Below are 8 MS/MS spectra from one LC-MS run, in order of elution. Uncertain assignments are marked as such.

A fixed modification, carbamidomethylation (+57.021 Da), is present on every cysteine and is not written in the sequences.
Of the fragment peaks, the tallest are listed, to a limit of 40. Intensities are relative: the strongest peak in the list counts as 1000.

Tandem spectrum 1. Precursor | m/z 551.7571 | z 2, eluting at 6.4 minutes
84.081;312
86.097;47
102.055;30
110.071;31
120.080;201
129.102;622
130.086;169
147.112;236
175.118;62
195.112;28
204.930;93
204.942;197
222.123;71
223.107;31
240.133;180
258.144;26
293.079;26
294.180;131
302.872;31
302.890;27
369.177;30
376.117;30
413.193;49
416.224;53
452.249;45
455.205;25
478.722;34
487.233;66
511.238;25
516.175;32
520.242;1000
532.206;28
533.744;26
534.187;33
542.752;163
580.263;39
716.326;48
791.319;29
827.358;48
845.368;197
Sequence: EKEM[Dioxidation]TSAFK
Conf.: fairly confident, 90%
Chemical formula: C46H75N11O18S
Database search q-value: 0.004
Neutral mass: 1101.500 Da
Peak assignments: y1 (147.11); y2 (294.18); y4 (452.25); y6 (716.33); y7 (845.37); y8 2+ (487.23); b2 (258.14); y1-H2O (129.10); y1-NH3 (130.09); y7-H2O (827.36); y8-NH3 2+ (478.72); b2-H2O (240.13); b3-H2O (369.18); b4-H2O (532.21); b7-H2O (791.32); a1 (102.06); parent-H2O 2+ (542.75); immonium K-NH3 (84.08); immonium F (120.08)

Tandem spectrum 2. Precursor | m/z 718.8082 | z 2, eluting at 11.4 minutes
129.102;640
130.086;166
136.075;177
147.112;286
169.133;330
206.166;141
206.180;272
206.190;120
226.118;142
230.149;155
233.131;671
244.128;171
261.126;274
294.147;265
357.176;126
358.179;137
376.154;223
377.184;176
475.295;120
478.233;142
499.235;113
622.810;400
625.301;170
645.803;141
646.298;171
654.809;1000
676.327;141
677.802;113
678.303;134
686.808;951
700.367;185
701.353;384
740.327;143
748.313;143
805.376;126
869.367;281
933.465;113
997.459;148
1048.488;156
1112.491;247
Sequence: M[Oxidation]LDKEDFTM[Dioxidation]MK
Conf.: doubtful, 20%
Next best: M[Oxidation]LDKEDFTMM[Dioxidation]K (doubtful, 15%)
Same sequence; the site is what is uncertain.
Neutral mass: 1435.602 Da
Peak assignments (best match): y1 (147.11); b2 (261.13); b3 (376.15); b6 (748.31); y1-H2O (129.10); y1-NH3 (130.09); a2 (233.13); parent-CH4SO 2+ (686.81)

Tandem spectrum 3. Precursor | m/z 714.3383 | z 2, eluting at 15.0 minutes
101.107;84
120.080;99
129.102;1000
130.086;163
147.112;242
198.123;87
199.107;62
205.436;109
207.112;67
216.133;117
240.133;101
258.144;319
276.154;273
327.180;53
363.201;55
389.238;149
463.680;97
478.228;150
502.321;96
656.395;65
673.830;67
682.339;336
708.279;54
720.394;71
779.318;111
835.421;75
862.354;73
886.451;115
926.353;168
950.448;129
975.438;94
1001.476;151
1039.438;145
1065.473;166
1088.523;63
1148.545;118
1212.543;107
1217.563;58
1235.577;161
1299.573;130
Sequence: KSFN[Deamidated]DDAM[Oxidation]LIEK
Conf.: confident, 99%
Chemical formula: C61H98N14O23S
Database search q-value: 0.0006
Neutral mass: 1426.662 Da
Peak assignments: y1 (147.11); y2 (276.15); y3 (389.24); y4 (502.32); y6 (720.39); y7 (835.42); y8 (950.45); y9 (1065.47); y10 (1212.54); y11 (1299.57); b2 (216.13); b3 (363.20); b4 (478.23); b6 (708.28); b7 (779.32); b8 (926.35); b8 2+ (463.68); b9 (1039.44); y1-H2O (129.10); y1-NH3 (130.09); y2-H2O (258.14); y6-CH4SO (656.40); y8-CH4SO (886.45); y9-CH4SO (1001.48); y10-CH4SO (1148.55); y11-CH4SO (1235.58); b2-H2O (198.12); b2-NH3 (199.11); b8-CH4SO (862.35); b9-CH4SO (975.44); b10-CH4SO (1088.52); b11-CH4SO (1217.56); a1 (101.11); parent-CH4SO 2+ (682.34); immonium F (120.08)

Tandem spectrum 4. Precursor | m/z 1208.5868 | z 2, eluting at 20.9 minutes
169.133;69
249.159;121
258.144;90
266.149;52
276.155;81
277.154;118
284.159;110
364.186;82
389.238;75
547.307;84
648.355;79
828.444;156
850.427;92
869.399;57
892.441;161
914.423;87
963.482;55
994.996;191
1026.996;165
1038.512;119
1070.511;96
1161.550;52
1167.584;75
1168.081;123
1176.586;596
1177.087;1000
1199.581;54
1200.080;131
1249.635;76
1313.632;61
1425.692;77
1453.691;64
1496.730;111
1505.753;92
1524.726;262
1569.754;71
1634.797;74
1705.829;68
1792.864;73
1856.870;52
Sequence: YLSPVSAEGAQGGTIAPM[Oxidation]TGTIEK plus a sodium ion in place of a proton (+21.982 Da), site not determined
Conf.: tentative, 40%
Neutral mass: 2415.159 Da
Peak assignments: y2 (276.16); y3 (389.24); y5 (547.31); y6 (648.36); y8 (892.44); y9 (963.48); y19 (1856.87); y21 2+ (1027.00); y22 2+ (1070.51); b2 (277.15); b3 (364.19); b8 (869.40); b15 (1453.69); b16 (1524.73); y2-H2O (258.14); y8-CH4SO (828.44); y17-CH4SO (1634.80); y18-CH4SO (1705.83); y19-CH4SO (1792.86); y21-CH4SO 2+ (995.00); y22-CH4SO 2+ (1038.51); a2 (249.16); a15 (1425.69); a16 (1496.73); parent-CH4SO 2+ (1176.59); parent-H2O 2+ (1199.58); parent-NH3 2+ (1200.08); internal-SPV-H2O (266.15); internal-SPV (284.16); parent-CH4SO 2+ isotope (1177.09)

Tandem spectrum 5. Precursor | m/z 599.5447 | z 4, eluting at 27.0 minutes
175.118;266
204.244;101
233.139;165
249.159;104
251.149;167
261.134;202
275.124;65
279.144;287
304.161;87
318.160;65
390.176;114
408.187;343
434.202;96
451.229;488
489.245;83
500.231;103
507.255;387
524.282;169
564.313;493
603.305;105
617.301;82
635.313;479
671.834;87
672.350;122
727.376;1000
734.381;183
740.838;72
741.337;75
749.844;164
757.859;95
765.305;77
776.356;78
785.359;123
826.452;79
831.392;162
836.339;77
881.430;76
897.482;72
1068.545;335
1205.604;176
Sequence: [Acetyl]-HVEVQVFGDHHGNAVYLFER
Conf.: fairly confident, 85%
Chemical formula: C109H155N31O31
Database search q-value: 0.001
Neutral mass: 2394.150 Da
Peak assignments: y1 (175.12); y2 (304.16); y3 (451.23); y4 (564.31); y5 (727.38); y7 (897.48); y9 (1068.55); y10 (1205.60); y10 2+ (603.31); y11 2+ (671.83); y13 2+ (757.86); y14 2+ (831.39); b2 (279.14); b3 (408.19); b4 (507.26); b5 (635.31); b5 2+ (318.16); b6 (734.38); b13 2+ (749.84); b13 3+ (500.23); b14 2+ (785.36); y3-NH3 (434.20); b2-H2O (261.13); b3-H2O (390.18); b4-H2O (489.25); b5-H2O (617.30); b13-H2O 2+ (740.84); b13-NH3 2+ (741.34); b14-H2O 2+ (776.36); a2 (251.15); internal-HH (275.12)

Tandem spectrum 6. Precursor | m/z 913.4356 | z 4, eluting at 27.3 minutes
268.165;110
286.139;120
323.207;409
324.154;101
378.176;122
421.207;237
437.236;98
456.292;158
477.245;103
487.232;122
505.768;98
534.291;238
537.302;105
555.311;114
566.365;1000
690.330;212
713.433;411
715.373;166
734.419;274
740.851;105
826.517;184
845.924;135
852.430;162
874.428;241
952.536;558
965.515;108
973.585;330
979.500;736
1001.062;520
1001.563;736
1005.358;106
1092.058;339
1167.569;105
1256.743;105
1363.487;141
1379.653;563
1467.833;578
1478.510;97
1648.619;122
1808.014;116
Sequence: SSESESPHHEPPYMPPAVCIGHRDAPRATSPPR isolated at M+1
Conf.: tentative, 60%
Neutral mass: 3649.713 Da (M+1 peak)
Peak assignments: y9 (952.54); y10 2+ (534.29); y15 2+ (845.92); y18 2+ (979.50)

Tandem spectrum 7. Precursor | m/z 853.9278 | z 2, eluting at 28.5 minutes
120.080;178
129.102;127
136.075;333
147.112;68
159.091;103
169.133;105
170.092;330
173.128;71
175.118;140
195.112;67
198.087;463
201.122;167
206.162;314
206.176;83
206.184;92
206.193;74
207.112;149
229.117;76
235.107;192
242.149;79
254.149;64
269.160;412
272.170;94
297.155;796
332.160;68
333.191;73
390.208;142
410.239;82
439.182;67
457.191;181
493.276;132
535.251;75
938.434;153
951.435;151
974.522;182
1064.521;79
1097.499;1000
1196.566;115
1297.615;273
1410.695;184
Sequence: [Acetyl]-IGEDYISDLDQLRK
Conf.: doubtful, 30%
Neutral mass: 1705.841 Da
Peak assignments: y1 (147.11); y8 (974.52); b4 (457.19); y1-H2O (129.10); b2-H2O (195.11); b4-H2O (439.18); immonium Y (136.08)

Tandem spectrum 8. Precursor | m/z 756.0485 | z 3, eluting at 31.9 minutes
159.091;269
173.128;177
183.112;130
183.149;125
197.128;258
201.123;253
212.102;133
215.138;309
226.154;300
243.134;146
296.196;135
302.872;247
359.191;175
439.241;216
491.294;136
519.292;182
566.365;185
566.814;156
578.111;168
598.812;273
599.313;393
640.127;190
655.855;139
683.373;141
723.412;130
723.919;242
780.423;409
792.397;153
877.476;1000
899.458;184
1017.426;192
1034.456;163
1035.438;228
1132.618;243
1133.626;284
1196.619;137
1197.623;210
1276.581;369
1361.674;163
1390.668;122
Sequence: EIWGVEPSDLQIPPPNLPKD with a sodium ion in place of a proton (+21.982 Da) (unlocalised)
Conf.: tentative, 40%
Neutral mass: 2265.124 Da
Peak assignments: y3 (359.19); y6 (683.37); y7 (780.42); y8 (877.48); y8 2+ (439.24); b2 (243.13); b9 (1035.44); b11 (1276.58); b9-H2O (1017.43); a2 (215.14); internal-PPPNL (519.29); immonium W (159.09)

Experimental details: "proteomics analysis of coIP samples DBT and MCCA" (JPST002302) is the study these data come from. The sample is from Mus musculus. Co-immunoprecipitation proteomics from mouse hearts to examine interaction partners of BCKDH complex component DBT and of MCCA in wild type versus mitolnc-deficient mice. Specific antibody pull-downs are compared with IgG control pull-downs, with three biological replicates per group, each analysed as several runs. Conditions of this sample: genotype: wild type; treatment: anti-MCCA antibody pull-down. The protease used was trypsin. The spectra come from Q Exactive, and fragmentation was by HCD.